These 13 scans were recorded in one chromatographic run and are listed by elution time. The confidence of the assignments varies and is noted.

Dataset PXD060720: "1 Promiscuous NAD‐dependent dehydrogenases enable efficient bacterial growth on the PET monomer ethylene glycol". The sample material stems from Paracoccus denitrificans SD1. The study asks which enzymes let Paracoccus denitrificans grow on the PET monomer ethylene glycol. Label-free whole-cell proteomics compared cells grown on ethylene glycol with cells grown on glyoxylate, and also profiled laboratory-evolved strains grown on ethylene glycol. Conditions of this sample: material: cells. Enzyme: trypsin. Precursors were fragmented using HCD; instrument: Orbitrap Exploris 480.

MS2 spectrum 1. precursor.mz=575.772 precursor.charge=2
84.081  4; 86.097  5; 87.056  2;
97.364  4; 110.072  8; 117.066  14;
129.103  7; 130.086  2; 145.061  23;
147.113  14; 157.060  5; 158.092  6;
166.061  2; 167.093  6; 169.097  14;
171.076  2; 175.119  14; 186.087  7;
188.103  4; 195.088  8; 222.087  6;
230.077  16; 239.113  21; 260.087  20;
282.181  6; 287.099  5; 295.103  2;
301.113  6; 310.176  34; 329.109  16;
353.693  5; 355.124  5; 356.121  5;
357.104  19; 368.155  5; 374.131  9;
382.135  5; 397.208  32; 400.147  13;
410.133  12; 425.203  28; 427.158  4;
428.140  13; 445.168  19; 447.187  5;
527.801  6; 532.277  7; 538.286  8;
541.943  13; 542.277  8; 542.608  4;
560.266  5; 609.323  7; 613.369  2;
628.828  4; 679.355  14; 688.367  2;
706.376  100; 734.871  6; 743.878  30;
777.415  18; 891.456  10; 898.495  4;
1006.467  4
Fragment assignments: 147.11 -> y1 +K; 310.18 -> y2 +Y; 425.20 -> y3 +D; 538.29 -> y4 +I; 609.32 -> y5 +A; 706.38 -> y6 +P; 353.69 -> y6++; 777.42 -> y7 +A; 891.46 -> y8 +N; 145.06 -> b2 +SG; 260.09 -> b3 +D; 374.13 -> b4 +N; 445.17 -> b5 +A; 129.10 -> y1-H2O; 130.09 -> y1-NH3; 688.37 -> y6-H2O; 356.12 -> b4-H2O; 357.10 -> b4-NH3; 427.16 -> b5-H2O; 428.14 -> b5-NH3; 117.07 -> a2; 158.09 -> int. NA-CO; 169.10 -> int. AP; 186.09 -> int. NA; 230.08 -> int. DN; 282.18 -> int. PAI; 287.10 -> int. GDN; 301.11 -> int. DNA; 397.21 -> int. PAID; 84.08 -> Imm-K-NH3; 86.10 -> Imm-L/I; 87.06 -> Imm-N
First choice: SGDNAPAIDYK [confident]
Molecular formula: C49H75N13O19 | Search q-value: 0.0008 | Precursor neutral mass: 1149.529 Da | Order not fixed by the main ion series: S1-G2

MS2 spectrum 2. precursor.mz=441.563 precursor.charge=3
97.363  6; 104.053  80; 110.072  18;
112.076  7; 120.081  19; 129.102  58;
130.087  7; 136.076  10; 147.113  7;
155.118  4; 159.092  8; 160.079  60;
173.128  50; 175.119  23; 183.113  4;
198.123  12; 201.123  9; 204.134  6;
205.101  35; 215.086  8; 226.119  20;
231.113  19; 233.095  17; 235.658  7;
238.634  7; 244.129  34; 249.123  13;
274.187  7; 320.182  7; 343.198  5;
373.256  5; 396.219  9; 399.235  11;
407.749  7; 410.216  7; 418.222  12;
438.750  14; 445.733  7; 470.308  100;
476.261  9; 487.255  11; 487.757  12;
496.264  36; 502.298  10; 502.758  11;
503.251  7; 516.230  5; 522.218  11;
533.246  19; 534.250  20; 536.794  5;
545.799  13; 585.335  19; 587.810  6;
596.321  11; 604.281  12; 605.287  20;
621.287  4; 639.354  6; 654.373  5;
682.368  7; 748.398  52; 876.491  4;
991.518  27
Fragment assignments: 175.12 -> y1 +R; 274.19 -> y2 +V; 373.26 -> y3 +V; 470.31 -> y4 +P; 235.66 -> y4++; 585.34 -> y5 +D; 748.40 -> y6 +Y; 876.49 -> y7 +K; 438.75 -> y7++; 991.52 -> y8 +N[Deamidated]; 496.26 -> y8++; 545.80 -> y9++ +V; 596.32 -> y10++ +T; 233.10 -> b2 +MT; 487.26 -> y8-H2O++; 536.79 -> y9-H2O++; 587.81 -> y10-NH3++; 215.09 -> b2-H2O; 205.10 -> a2; 173.13 -> int. TV-CO; 183.11 -> int. TV-H2O; 201.12 -> int. TV; 244.13 -> int. N[Deamidated]K; 343.20 -> int. VN[Deamidated]K; 522.22 -> int. N[Deamidated]KYD; 104.05 -> Imm-M; 136.08 -> Imm-Y; 487.76 -> y8-H2O++ 13C
First choice: MTVN[Deamidated]KYDPVVR [confident]
Molecular formula: C58H95N15O18S | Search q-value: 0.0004 | Precursor neutral mass: 1321.667 Da | Order not fixed by the main ion series: none

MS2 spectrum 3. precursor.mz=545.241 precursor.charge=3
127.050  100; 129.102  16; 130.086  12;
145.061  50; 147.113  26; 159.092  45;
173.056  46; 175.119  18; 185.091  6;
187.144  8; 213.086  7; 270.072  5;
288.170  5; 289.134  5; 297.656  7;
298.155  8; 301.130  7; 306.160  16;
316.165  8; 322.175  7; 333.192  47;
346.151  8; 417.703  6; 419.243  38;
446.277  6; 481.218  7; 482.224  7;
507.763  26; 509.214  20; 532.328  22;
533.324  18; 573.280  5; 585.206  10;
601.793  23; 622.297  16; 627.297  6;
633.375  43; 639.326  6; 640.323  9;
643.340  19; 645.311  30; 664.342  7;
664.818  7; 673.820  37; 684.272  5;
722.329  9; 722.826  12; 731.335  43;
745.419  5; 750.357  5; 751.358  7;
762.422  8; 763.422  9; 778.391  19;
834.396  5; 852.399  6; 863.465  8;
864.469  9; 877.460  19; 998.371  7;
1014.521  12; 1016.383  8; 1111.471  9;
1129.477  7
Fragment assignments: 147.11 -> y1 +K; 333.19 -> y2 +W; 446.28 -> y3 +I; 778.39 -> y6 +NMS; 877.46 -> y7 +V; 1014.52 -> y8 +H; 507.76 -> y8++; 573.28 -> y9++ +M; 601.79 -> y10++ +G; 645.31 -> y11++ +S; 673.82 -> y12++ +G; 731.34 -> y13++ +N[Deamidated]; 173.06 -> b2 +GD; 129.10 -> y1-H2O; 130.09 -> y1-NH3; 316.17 -> y2-NH3; 664.82 -> y12-H2O++; 722.33 -> y13-H2O++; 722.83 -> y13-NH3++; 270.07 -> b3-H2O; 145.06 -> a2; 159.09 -> Imm-W
First choice: GDN[Deamidated]GSGMHVNMSIWK [fairly confident]
Molecular formula: C68H104N20O23S2 | Precursor neutral mass: 1632.701 Da | Order not fixed by the main ion series: G1-D2, N10-S12

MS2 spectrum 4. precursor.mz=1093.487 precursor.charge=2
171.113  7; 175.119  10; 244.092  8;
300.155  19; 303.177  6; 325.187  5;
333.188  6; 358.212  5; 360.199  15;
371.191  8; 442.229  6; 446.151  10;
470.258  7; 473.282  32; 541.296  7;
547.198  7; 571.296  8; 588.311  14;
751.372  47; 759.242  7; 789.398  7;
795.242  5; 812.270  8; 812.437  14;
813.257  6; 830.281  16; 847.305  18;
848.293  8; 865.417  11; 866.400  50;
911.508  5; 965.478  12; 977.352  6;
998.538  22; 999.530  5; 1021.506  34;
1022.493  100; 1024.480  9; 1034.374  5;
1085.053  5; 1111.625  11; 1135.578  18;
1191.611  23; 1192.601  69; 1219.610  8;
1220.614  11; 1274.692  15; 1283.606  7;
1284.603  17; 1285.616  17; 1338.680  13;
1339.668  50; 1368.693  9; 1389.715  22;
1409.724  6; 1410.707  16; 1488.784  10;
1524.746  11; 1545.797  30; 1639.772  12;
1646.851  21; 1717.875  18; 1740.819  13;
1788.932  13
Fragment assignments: 175.12 -> y1 +R; 303.18 -> y3 +GA; 360.20 -> y4 +G; 473.28 -> y5 +L; 588.31 -> y6 +D; 751.37 -> y7 +Y; 866.40 -> y8 +N[Deamidated]; 965.48 -> y9 +V; 1022.49 -> y10 +G; 1135.58 -> y11 +I; 1192.60 -> y12 +G; 1339.67 -> y13 +F; 1410.71 -> y14 +A; 1524.75 -> y15 +N; 1639.77 -> y16 +D; 1740.82 -> y17 +T; 446.15 -> b4; 547.20 -> b5 +T; 847.31 -> b8 +DNA; 759.24 -> b7-NH3; 830.28 -> b8-NH3; 977.35 -> b9-NH3; 1034.37 -> b10-NH3; 171.11 -> int. GI; 244.09 -> int. NE
First choice: DSNETDNAFGIGVN[Deamidated]YDLGGAR [confident]
Molecular formula: C91H136N26O37 | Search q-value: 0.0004 | Precursor neutral mass: 2184.959 Da | Order not fixed by the main ion series: D1-E4, G19-A20

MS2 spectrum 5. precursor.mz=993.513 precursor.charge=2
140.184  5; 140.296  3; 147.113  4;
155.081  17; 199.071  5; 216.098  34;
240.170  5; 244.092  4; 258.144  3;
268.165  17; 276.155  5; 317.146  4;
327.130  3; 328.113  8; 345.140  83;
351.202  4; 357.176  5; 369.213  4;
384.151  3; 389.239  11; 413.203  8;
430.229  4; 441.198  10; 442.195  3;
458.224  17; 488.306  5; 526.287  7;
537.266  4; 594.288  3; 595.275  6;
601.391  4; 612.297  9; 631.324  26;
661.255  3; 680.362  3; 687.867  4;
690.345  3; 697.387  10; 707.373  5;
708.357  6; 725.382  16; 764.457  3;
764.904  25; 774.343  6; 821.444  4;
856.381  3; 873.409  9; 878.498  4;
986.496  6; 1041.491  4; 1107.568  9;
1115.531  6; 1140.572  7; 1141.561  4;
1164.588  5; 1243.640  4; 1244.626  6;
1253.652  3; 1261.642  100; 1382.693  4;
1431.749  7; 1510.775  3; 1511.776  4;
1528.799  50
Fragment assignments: 147.11 -> y1 +K; 276.16 -> y2 +E; 389.24 -> y3 +L; 488.31 -> y4 +V; 601.39 -> y5 +L; 764.46 -> y6 +Y; 878.50 -> y7 +N; 1107.57 -> y9 +NN[Deamidated]; 1164.59 -> y10 +G; 1261.64 -> y11 +P; 631.32 -> y11++; 687.87 -> y12++ +L; 1431.75 -> y13 +G; 1528.80 -> y14 +P; 764.90 -> y14++; 821.44 -> y15++ +L; 216.10 -> b2 +TN; 345.14 -> b3 +E; 458.22 -> b4 +L; 612.30 -> b6 +PG; 725.38 -> b7 +L; 258.14 -> y2-H2O; 1243.64 -> y11-H2O; 1244.63 -> y11-NH3; 1511.78 -> y14-NH3; 199.07 -> b2-NH3; 327.13 -> b3-H2O; 328.11 -> b3-NH3; 441.20 -> b4-NH3; 537.27 -> b5-H2O; 594.29 -> b6-H2O; 595.28 -> b6-NH3; 707.37 -> b7-H2O; 708.36 -> b7-NH3; 317.15 -> a3; 430.23 -> a4; 697.39 -> a7; 155.08 -> int. PG; 244.09 -> int. NE; 268.17 -> int. LPG; 357.18 -> int. NEL; 384.15 -> int. PGNN[Deamidated]; 661.26 -> int. PGNN[Deamidated]NY
First choice: TNELPGLPGNN[Deamidated]NYLVLEK [leaning]; else TNELPGLPGN[Deamidated]NNYLVLEK [doubtful]
Same sequence; the site is what is uncertain.
Precursor neutral mass: 1985.011 Da

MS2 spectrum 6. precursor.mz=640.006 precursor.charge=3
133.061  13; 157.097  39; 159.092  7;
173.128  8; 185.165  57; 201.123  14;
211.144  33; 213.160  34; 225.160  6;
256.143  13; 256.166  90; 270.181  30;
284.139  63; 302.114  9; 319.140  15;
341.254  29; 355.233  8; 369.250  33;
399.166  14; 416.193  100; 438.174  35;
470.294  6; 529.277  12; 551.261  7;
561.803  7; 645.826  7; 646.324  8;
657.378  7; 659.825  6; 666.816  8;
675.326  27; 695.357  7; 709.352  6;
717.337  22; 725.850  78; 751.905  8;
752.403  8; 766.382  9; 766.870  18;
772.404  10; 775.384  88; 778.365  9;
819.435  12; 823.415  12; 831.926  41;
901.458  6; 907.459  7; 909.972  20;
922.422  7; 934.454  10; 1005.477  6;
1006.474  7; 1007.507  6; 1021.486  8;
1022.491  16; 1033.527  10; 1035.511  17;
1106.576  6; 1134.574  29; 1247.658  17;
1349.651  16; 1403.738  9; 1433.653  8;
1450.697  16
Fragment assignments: 133.06 -> y1 +N; 319.14 -> y2 +W; 416.19 -> y3 +P; 529.28 -> y4 +L; 657.38 -> y5 +K; 772.40 -> y6 +D; 1022.49 -> y8 +D[Cation:Na]L; 1349.65 -> y12; 675.33 -> y12++; 1450.70 -> y13 +T; 725.85 -> y13++; 775.38 -> y14++ +V; 831.93 -> y15++ +I; 909.97 -> y17++ +GV; 157.10 -> b2 +VG; 256.17 -> b3 +V; 369.25 -> b4 +I; 1033.53 -> b11; 751.91 -> b15++; 302.11 -> y2-NH3; 399.17 -> y3-NH3; 666.82 -> y12-NH3++; 717.34 -> y13-NH3++; 766.38 -> y14-H2O++; 766.87 -> y14-NH3++; 823.42 -> y15-NH3++; 901.46 -> y17-NH3++; 341.25 -> a4; 173.13 -> int. VT-CO; 185.17 -> int. VI-CO; 201.12 -> int. VT; 211.14 -> int. LP; 213.16 -> int. VI; 256.14 -> int. PW-CO; 270.18 -> int. GVI; 284.14 -> int. PW; 470.29 -> int. LDKL; 159.09 -> Imm-W; 752.40 -> b15++ 13C
First choice: VGVIVTGGNVDLDKLPWN with a sodium ion in place of a proton (+21.982 Da) (unlocalised) [fairly confident]
Precursor neutral mass: 1916.996 Da

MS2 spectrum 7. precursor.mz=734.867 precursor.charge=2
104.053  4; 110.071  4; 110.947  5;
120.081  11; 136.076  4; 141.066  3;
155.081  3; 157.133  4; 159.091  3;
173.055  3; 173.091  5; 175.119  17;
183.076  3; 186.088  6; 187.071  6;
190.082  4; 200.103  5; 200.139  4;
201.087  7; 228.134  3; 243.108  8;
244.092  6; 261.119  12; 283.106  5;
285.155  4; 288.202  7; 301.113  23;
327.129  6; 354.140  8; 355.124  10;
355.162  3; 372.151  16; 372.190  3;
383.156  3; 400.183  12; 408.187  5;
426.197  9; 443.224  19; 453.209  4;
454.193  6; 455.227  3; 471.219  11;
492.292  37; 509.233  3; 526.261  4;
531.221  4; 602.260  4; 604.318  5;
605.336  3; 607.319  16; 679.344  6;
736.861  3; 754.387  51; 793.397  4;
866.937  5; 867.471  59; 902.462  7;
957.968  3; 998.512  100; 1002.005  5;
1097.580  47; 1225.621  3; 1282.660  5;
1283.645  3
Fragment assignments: 175.12 -> y1 +R; 288.20 -> y2 +L; 492.29 -> y4 +GF; 607.32 -> y5 +D; 754.39 -> y6 +F; 867.47 -> y7 +L; 998.51 -> y8 +M; 1097.58 -> y9 +V; 1282.66 -> y11 +GQ; 187.07 -> b2 +AN[Deamidated]; 244.09 -> b3 +G; 372.15 -> b4 +Q; 471.22 -> b5 +V; 602.26 -> b6 +M; 604.32 -> y10-H2O++; 354.14 -> b4-H2O; 355.12 -> b4-NH3; 453.21 -> b5-H2O; 454.19 -> b5-NH3; 443.22 -> a5; 173.06 -> int. N[Deamidated]G; 186.09 -> int. GQ; 200.14 -> int. QV-CO; 228.13 -> int. QV; 285.16 -> int. GQV; 301.11 -> int. N[Deamidated]GQ; 400.18 -> int. N[Deamidated]GQV; 104.05 -> Imm-M; 120.08 -> Imm-F
First choice: AN[Deamidated]GQVMLFDGFLR [confident]
Molecular formula: C66H101N17O19S | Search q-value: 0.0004 | Precursor neutral mass: 1467.719 Da | Order not fixed by the main ion series: A1-N2, G10-F11

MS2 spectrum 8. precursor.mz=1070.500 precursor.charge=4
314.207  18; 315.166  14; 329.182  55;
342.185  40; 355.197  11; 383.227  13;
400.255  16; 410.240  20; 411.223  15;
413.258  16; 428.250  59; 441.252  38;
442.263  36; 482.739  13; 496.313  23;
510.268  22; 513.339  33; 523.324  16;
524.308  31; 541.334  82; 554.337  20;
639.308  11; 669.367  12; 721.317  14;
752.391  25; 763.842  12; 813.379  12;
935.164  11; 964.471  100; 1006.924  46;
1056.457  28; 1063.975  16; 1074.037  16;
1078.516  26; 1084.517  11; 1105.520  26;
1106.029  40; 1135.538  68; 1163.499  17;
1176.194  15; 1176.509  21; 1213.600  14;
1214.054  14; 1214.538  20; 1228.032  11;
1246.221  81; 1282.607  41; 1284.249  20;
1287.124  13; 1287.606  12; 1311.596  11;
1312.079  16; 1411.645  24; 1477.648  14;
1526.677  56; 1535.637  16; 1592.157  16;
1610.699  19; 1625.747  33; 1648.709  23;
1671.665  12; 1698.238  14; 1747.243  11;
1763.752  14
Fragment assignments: 510.27 -> y4; 639.31 -> y5 +E; 752.39 -> y6 +L; 964.47 -> y8 +PD; 482.74 -> y8++; 1078.52 -> y9 +N; 1135.54 -> y10 +G; 1282.61 -> y11 +F; 1411.65 -> y12 +E; 1526.68 -> y13 +D; 763.84 -> y13++; 1625.75 -> y14 +V; 813.38 -> y14++; 1063.98 -> y19++; 1214.54 -> y22++ +SVD; 1311.60 -> y24++ +HG; 1592.16 -> y29++; 1648.71 -> y30++ +I; 1698.24 -> y31++ +V; 1763.75 -> y32++ +M; 1246.22 -> y34+++ +PL; 314.21 -> b3 +LVT; 428.25 -> b4 +N; 541.33 -> b5 +L; 355.20 -> y3-H2O; 410.24 -> b4-H2O; 411.22 -> b4-NH3; 523.32 -> b5-H2O; 524.31 -> b5-NH3; 400.26 -> a4; 513.34 -> a5; 315.17 -> int. VTN; 329.18 -> int. TNL; 342.19 -> int. PLM; 441.25 -> int. PLMV; 554.34 -> int. PLMVI; 669.37 -> int. PLMVID; 721.32 -> int. PDLEHE
First choice: LVTNLPLMVIDDESDHGSVDTGEDVVDEFGNPDLEHEPK with an M+2 precursor [confident]
Molecular formula: C183H282N46O70S | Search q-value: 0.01 | Precursor neutral mass: 4277.971 Da (M+2 peak) | Order not fixed by the main ion series: L1-T3, P6-L7, D11-D15, H16-G17, S18-D20, T21-V25, P32-D33, H36-K39

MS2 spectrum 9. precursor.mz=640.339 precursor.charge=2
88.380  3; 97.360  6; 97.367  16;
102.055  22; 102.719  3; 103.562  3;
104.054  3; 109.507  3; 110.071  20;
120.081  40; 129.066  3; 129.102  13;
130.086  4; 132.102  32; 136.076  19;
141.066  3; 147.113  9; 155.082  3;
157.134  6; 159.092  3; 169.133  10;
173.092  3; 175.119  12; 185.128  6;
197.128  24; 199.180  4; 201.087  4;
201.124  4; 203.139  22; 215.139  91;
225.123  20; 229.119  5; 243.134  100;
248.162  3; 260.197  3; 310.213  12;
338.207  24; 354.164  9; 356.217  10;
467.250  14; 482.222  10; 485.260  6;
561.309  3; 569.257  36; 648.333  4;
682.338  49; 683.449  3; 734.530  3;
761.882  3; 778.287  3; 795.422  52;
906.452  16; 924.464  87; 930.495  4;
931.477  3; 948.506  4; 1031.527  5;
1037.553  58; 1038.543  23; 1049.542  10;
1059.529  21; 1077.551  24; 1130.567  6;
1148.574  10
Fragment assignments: 132.10 -> y1 +L; 203.14 -> y2 +A; 354.16 -> y3 +E[Cation:Na]; 482.22 -> y5 +GA; 569.26 -> y6 +S; 682.34 -> y7 +I; 795.42 -> y8 +I; 924.46 -> y9 +E; 1037.55 -> y10 +I; 243.13 -> b2 +EL; 356.22 -> b3 +I; 485.26 -> b4 +E; 1077.55 -> b10; 1148.57 -> b11 +A; 185.13 -> y2-H2O; 906.45 -> y9-H2O; 225.12 -> b2-H2O; 338.21 -> b3-H2O; 467.25 -> b4-H2O; 1059.53 -> b10-H2O; 1130.57 -> b11-H2O; 102.06 -> a1; 215.14 -> a2; 1049.54 -> a10; 129.07 -> int. GA; 201.12 -> int. IS
First choice: ELIEIISGAEAL, carrying a sodium ion in place of a proton (+21.982 Da) at an undetermined site [fairly confident]
Precursor neutral mass: 1278.663 Da

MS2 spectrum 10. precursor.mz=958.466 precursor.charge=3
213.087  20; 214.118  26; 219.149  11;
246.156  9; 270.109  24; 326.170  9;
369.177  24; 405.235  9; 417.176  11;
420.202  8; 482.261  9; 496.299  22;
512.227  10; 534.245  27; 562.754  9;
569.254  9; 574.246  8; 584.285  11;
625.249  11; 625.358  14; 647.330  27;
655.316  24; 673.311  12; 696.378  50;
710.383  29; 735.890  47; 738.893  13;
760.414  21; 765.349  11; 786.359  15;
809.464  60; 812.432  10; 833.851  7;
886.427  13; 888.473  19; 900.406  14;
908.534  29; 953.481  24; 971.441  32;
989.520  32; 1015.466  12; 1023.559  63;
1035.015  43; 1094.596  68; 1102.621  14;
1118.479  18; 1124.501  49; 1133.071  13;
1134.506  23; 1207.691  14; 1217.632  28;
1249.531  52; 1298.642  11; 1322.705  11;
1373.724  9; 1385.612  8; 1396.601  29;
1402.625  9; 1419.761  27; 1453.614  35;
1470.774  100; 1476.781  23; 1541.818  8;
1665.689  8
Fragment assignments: 246.16 -> y2 +AR; 496.30 -> y4 +HL; 696.38 -> y6 +AE; 809.46 -> y7 +L; 405.24 -> y7++; 908.53 -> y8 +V; 1023.56 -> y9 +D; 1094.60 -> y10 +A; 1322.71 -> y12 +DL; 1419.76 -> y13 +P; 710.38 -> y13++; 1476.78 -> y14 +G; 738.89 -> y14++; 812.43 -> y15++ +F; 584.29 -> b5; 655.32 -> b6 +A; 786.36 -> b7 +M; 900.41 -> b8 +N; 971.44 -> b9 +A; 1134.51 -> b10 +Y; 1249.53 -> b11 +D; 1396.60 -> b12 +F; 1453.61 -> b13 +G; 1665.69 -> b15 +PD; 1035.02 -> y19-H2O++; 219.15 -> a2; 213.09 -> int. PD; 270.11 -> int. GPD; 326.17 -> int. PDL; 417.18 -> int. DFGP
First choice: VFAEHAMNAYDFGPDLADVLAEHLAR with an M+1 precursor [confident]
Molecular formula: C129H190N34O39S | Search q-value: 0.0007 | Precursor neutral mass: 2872.376 Da (M+1 peak) | Order not fixed by the main ion series: V1-H5, A21-E22, H23-L24, A25-R26

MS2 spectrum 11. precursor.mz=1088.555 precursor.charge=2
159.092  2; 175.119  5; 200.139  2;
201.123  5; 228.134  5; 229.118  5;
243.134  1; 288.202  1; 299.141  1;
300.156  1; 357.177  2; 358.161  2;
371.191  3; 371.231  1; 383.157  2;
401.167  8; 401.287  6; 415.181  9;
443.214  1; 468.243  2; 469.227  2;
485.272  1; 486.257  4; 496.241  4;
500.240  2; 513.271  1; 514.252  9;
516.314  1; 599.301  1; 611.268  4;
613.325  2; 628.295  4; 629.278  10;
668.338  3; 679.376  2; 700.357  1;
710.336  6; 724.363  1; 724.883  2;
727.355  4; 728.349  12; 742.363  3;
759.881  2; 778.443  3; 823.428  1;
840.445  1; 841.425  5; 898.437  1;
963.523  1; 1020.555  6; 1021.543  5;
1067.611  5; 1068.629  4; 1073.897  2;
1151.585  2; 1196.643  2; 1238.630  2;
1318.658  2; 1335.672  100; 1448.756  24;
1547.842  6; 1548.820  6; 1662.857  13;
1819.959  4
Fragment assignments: 175.12 -> y1 +R; 288.20 -> y2 +L; 401.29 -> y3 +I; 516.31 -> y4 +D; 679.38 -> y5 +Y; 778.44 -> y6 +V; 963.52 -> y8 +AN; 1020.56 -> y9 +G; 1151.59 -> y10 +M; 1238.63 -> y11 +S; 1335.67 -> y12 +P; 668.34 -> y12++; 1448.76 -> y13 +L; 724.88 -> y13++; 1547.84 -> y14 +V; 1662.86 -> y15 +D; 229.12 -> b2 +N[Deamidated]L; 358.16 -> b3 +E; 415.18 -> b4 +G; 514.25 -> b5 +V; 629.28 -> b6 +D; 728.35 -> b7 +V; 841.43 -> b8 +L; 1318.66 -> y12-NH3; 496.24 -> b5-H2O; 611.27 -> b6-H2O; 710.34 -> b7-H2O; 823.43 -> b8-H2O; 201.12 -> a2; 486.26 -> a5; 243.13 -> int. LE; 300.16 -> int. LEG; 371.19 -> int. GVDV; 401.17 -> int. EGVD
First choice: N[Deamidated]LEGVDVLPSMGANVYDILR [confident]
Molecular formula: C95H154N24O32S | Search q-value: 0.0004 | Precursor neutral mass: 2175.095 Da | Order not fixed by the main ion series: N1-L2, A13-N14

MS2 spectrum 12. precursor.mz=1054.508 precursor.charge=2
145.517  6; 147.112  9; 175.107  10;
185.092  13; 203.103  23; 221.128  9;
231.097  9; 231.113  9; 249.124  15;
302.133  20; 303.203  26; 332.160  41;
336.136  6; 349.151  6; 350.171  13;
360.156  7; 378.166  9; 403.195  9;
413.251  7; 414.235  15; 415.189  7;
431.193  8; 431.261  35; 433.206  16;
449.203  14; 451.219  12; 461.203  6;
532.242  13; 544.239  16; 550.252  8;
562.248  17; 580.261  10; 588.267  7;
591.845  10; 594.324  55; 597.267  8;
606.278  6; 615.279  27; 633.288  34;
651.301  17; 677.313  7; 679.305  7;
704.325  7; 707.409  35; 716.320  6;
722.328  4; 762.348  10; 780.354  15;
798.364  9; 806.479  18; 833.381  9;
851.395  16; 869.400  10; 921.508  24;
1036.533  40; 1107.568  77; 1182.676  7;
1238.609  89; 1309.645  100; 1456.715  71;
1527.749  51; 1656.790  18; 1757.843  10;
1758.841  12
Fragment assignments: 147.11 -> y1 +K; 303.20 -> y3 +GV; 431.26 -> y4 +Q; 594.32 -> y5 +Y; 707.41 -> y6 +L; 806.48 -> y7 +V; 921.51 -> y8 +D; 1036.53 -> y9 +D; 1107.57 -> y10 +A; 1238.61 -> y11 +M; 1309.65 -> y12 +A; 1456.72 -> y13 +F; 1527.75 -> y14 +A; 1656.79 -> y15 +E; 1757.84 -> y16 +T; 203.10 -> b2 +TT; 350.17 -> b3 +F; 451.22 -> b4 +T; 580.26 -> b5 +E; 651.30 -> b6 +A; 798.36 -> b7 +F; 869.40 -> b8 +A; 413.25 -> y4-H2O; 414.24 -> y4-NH3; 185.09 -> b2-H2O; 332.16 -> b3-H2O; 433.21 -> b4-H2O; 562.25 -> b5-H2O; 633.29 -> b6-H2O; 780.35 -> b7-H2O; 851.40 -> b8-H2O; 175.11 -> a2; 221.13 -> int. TF-CO; 231.10 -> int. TE; 231.11 -> int. TF-H2O; 249.12 -> int. TF; 302.13 -> int. TEA; 349.15 -> int. YQG; 360.16 -> int. FTE-H2O; 378.17 -> int. FTE; 449.20 -> int. FTEA; 1758.84 -> y16 13C
First choice: TTFTEAFAMADDVLYQGVK with an M+1 precursor [confident]
Molecular formula: C95H143N21O31S | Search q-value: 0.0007 | Precursor neutral mass: 2107.001 Da (M+1 peak) | Order not fixed by the main ion series: G17-V18

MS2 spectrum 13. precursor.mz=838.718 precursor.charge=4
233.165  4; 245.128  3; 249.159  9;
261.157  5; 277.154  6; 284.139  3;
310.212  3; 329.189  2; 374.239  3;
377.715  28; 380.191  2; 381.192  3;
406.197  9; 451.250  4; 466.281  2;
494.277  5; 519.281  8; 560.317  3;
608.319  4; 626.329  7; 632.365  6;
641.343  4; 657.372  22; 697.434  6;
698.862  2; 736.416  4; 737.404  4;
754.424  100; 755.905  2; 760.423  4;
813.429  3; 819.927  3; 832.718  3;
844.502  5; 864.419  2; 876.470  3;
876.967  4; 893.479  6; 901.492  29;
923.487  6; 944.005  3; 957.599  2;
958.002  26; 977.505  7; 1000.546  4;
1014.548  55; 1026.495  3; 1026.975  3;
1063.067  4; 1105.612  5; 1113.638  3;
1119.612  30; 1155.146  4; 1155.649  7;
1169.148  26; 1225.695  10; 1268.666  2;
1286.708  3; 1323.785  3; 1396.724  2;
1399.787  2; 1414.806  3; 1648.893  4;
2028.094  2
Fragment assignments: 261.16 -> y2 +NK; 374.24 -> y3 +I; 560.32 -> y4 +W; 657.37 -> y5 +P; 329.19 -> y5++; 754.42 -> y6 +P; 377.72 -> y6++; 901.49 -> y7 +F; 451.25 -> y7++; 1113.64 -> y9 +VI; 1323.79 -> y11 +PL; 277.15 -> b2 +LY; 406.20 -> b3 +E; 519.28 -> b4 +L; 632.37 -> b5 +I; 760.42 -> b6 +Q; 923.49 -> b7 +Y; 1648.89 -> b14; 893.48 -> b15++ +H; 958.00 -> b16++ +E; 2028.09 -> b17 +I; 1014.55 -> b17++; 1063.07 -> b18++ +P; 1119.61 -> b19++ +L; 1169.15 -> b20++ +V; 1225.70 -> b21++ +I; 737.40 -> y6-NH3; 249.16 -> a2; 245.13 -> int. FP; 284.14 -> int. PW; 310.21 -> int. PLV; 380.19 -> int. HEI; 381.19 -> int. PPW; 494.28 -> int. PPWI; 608.32 -> int. PPWIN
First choice: LYELIQYKPTTAQVHEIPLVIFPPWINK with an M+1 precursor [confident]
Molecular formula: C163H248N36O40 | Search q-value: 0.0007 | Precursor neutral mass: 3350.843 Da (M+1 peak) | Order not fixed by the main ion series: L1-Y2, K8-V14, N27-K28